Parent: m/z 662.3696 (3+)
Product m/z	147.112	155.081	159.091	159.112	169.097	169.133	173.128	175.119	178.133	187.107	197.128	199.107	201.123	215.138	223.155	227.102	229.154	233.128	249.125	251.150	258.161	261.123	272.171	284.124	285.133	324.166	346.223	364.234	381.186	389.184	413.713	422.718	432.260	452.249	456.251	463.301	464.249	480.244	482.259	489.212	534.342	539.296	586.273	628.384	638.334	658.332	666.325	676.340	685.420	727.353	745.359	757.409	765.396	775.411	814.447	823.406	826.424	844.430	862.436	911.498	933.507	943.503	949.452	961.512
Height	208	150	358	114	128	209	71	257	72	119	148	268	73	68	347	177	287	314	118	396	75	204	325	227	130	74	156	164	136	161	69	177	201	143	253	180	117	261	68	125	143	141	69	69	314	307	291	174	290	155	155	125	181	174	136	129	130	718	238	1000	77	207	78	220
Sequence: SVHGPPTVSVLPEGPVWVK
Confidence in the match: 99%
Modifications: none
Chemical formula: C93H145N23O25
Theoretical neutral mass: 1984.0782 Da
Intensity explained: 58%
Cleavages seen: 12 of 18
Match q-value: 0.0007
Termini: one end was not made by the enzyme
Order taken from the database: S1-V2, P5-T7, E13-G14, P15-V16, W17-V18
Interpreted peaks: y1 at 147.112, internal-GP at 155.081, W immonium at 159.091, a2 at 159.112, b2-H2O at 169.097, internal-PV-CO at 169.133, internal-TV-CO at 173.128, b2 at 187.107, internal-PV at 197.128, internal-PT at 199.107, internal-TV at 201.123, internal-PE at 227.102, y2-NH3 at 229.154, internal-PEG at 284.124, b3 at 324.166, b4 at 381.186, b9-H2O^2 at 422.718, y3 at 432.260, y8^2 at 456.251, internal-PEGPV at 480.244, internal-PPTVS at 482.259, y5 at 628.384, b7-H2O at 658.332, internal-PEGPVW at 666.325, b7 at 676.340, b8-H2O at 757.409, b8 at 775.411, y7 at 814.447, b9-H2O at 844.430, b9 at 862.436, y8 at 911.498, b10-H2O at 943.503, b10 at 961.512

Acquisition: The sample was sourced from Homo sapiens. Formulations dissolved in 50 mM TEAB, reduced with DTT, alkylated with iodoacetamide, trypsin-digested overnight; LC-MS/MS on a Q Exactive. Digested with trypsin. Which instrument and fragmentation? Q Exactive and HCD.